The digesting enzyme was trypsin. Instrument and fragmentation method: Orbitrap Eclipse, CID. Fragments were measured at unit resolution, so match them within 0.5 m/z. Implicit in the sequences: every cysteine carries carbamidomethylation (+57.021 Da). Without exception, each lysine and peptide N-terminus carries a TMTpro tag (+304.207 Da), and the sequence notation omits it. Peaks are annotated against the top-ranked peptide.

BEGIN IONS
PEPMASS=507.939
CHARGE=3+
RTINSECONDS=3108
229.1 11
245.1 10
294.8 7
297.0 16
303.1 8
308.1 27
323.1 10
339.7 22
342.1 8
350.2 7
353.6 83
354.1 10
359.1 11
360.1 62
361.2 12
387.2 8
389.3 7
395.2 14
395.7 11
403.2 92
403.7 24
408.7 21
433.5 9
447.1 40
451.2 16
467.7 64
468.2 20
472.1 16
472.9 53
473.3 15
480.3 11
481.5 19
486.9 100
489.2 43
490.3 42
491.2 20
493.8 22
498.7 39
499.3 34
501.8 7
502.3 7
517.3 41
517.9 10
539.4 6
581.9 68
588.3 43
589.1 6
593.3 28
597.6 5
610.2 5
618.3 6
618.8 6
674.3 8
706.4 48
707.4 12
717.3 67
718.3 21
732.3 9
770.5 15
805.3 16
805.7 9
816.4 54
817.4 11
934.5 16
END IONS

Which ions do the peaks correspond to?
| m/z | ion |
|---|---|
| 245.1 | y4++ |
| 294.8 | y5++ |
| 303.1 | y2 |
| 350.2 | y6-H2O++ |
| 359.1 | y6++ |
| 360.1 | y3 |
| 361.2 | y3 M+1 |
| 408.7 | y7++ |
| 467.7 | b5++ |
| 489.2 | y4 |
| 517.3 | b6++ |
| 581.9 | b7++ |
| 588.3 | y5 |
| 593.3 | b2 |
| 610.2 | b8++ |
| 674.3 | b9++ |
| 706.4 | b3 |
| 707.4 | b3 M+1 |
| 717.3 | y6 |
| 718.3 | y6 M+1 |
| 805.3 | b4 |
| 816.4 | y7 |
| 817.4 | y7 M+1 |
| 934.5 | b5 |

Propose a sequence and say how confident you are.
QCIVEVEGQR 99%